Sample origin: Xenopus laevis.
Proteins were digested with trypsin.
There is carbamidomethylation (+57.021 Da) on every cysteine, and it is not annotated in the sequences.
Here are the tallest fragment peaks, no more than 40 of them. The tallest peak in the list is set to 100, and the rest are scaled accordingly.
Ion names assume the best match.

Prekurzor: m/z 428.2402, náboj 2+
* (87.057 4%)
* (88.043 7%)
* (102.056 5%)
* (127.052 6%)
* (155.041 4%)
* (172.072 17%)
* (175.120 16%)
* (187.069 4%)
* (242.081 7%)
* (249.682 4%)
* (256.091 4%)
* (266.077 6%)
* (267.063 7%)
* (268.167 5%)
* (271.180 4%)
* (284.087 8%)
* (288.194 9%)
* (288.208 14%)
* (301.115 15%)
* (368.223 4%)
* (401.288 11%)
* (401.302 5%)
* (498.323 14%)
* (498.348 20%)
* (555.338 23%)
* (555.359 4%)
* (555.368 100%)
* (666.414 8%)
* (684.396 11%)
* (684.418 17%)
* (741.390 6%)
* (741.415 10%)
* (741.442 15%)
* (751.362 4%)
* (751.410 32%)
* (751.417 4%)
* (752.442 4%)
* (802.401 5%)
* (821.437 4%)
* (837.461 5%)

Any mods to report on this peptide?
Negative.

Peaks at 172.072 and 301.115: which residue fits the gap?
Difference 129.043, in line with glutamate (E) (residue mass 129.043).

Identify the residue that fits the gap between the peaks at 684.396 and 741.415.
Subtraction gives 57.019, which matches the residue mass of glycine (G) (57.021).

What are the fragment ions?
498.348 (y4); 172.072 (b2); 175.120 (y1); 301.115 (b3); 288.208 (y2); 401.288 (y3); 684.396 (y6); 741.415 (y7); 666.414 (y6-H2O); 284.087 (b3-NH3); 102.056 (immonium E); 268.167 (int(GPL)); 271.180 (y2-NH3); 249.682 (y4^2); 555.359 (y5); 87.057 (a1); 155.041 (b2-NH3)

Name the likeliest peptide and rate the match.
NGEGPLLR
Conf.: 0.99

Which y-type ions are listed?
y1, y2, y3, y4, y5, y6 and y7.

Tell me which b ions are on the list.
b2 and b3.